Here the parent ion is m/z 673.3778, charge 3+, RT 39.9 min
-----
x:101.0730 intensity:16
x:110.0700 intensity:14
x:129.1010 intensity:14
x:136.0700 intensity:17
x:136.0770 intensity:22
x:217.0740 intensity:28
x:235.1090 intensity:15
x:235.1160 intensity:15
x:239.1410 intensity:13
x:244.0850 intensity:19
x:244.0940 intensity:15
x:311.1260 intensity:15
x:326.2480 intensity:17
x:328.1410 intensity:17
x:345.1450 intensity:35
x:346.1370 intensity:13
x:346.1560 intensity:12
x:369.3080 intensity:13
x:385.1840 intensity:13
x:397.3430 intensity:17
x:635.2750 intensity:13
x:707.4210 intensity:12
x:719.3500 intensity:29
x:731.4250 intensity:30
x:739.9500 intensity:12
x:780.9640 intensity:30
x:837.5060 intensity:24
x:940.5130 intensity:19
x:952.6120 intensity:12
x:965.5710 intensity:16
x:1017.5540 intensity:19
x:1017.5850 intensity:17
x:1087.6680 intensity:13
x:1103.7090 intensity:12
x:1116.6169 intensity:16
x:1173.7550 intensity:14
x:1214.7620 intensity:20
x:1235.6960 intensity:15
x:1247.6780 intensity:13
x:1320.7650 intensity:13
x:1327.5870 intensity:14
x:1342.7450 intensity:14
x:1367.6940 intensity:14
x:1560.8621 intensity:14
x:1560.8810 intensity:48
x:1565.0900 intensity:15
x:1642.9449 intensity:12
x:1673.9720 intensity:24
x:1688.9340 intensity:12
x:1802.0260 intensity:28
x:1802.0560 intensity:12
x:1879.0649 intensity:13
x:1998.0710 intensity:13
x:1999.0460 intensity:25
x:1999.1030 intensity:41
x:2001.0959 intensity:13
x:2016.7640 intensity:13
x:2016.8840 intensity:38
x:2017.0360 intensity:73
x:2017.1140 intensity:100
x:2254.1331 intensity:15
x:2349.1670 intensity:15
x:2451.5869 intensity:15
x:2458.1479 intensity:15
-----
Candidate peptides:
1) TDQLVLIFAGKILKDQDT: fairly high
Elemental formula: C91H152N22O29 | Theoretical neutral mass: 2017.1096 Da | Matched intensity: 26% | Backbone bonds with an ion: 7 of 17 | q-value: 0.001 | Residues whose order the peaks leave open: T1-D2, F8-A9, G10-I12, L13-T18
Assignments:
101.07 → imm Q
217.07 → b2
326.25 → internal-LVL
345.15 → b3
346.14 → y3-NH3
719.35 → y6
731.43 → y13 2+
780.96 → y14 2+
837.51 → y15 2+
1017.55 → y9
1235.70 → y11
1560.88 → y14
1673.97 → y15
1802.06 → y16

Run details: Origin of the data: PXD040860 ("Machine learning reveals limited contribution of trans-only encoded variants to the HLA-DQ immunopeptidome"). Organism(s): Homo sapiens. Recorded for this sample: run type: fraction series; strain: IHW09013; material: HLA-homozygous B lymphoblastoid cells; medium: RPMI with 15% fetal bovine serum and sodium pyruvate; extract: HLA-DQ-bound peptides (SPVL3 antibody affinity eluate); fraction: RP-HPLC fraction 28. Data were acquired on peptides that had not been treated with a protease. The instrument used was TripleTOF 5600.